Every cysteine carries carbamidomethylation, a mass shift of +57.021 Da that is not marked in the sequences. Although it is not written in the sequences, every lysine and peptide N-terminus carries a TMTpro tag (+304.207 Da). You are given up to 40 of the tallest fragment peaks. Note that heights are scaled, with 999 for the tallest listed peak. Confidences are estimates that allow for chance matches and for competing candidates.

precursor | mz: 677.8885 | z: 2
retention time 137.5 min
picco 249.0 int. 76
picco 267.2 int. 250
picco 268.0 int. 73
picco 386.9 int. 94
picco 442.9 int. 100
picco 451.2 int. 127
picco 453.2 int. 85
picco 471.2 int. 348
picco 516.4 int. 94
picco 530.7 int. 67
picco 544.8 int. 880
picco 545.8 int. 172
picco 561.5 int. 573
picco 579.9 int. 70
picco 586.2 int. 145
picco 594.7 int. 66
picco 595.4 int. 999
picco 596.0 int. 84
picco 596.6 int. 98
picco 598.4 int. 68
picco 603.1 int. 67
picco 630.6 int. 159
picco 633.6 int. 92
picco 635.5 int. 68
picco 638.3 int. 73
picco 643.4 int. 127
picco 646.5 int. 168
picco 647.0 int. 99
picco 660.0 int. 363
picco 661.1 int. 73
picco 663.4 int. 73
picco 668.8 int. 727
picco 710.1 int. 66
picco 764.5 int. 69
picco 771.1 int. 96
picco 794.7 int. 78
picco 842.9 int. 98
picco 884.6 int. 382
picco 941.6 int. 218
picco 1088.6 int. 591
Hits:
#1 GAQLPLGFTF - 99%
Formula: C59[13C]7H100N12[15N]2O16
Theoretical neutral mass: 1353.7617 Da
Error: +0.5 ppm
Protein match: Hexokinase HKDC1 (Hkdc1, Q91W97)
Location: 590-599
Species: Mus musculus
Precursor neutral mass: 1353.762 Da
Cleavage: one end was not made by the enzyme
Order taken from the database: G1-Q3, L4-L6, T9-F10
What each peak is: y2-H2O 249.0 | y2 267.2 | y4-H2O 453.2 | y4 471.2 | b3 561.5 | a4 646.5 | y6-H2O 663.4 | precursor-H2O++ 668.8 | b6 884.6 | b7 941.6 | b8 1088.6

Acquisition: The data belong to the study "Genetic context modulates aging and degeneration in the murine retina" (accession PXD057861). Sample source (organism): Mus musculus. The sample: material: retina; mixed conditions: nine mouse strains at 4, 12 and 18 months, both sexes, plus pooled carrier channel. enzyme=trypsin. Acquisition details: instrument Orbitrap Eclipse, fragmentation CID. Low-resolution MS/MS; allow 0.5 m/z on fragment masses.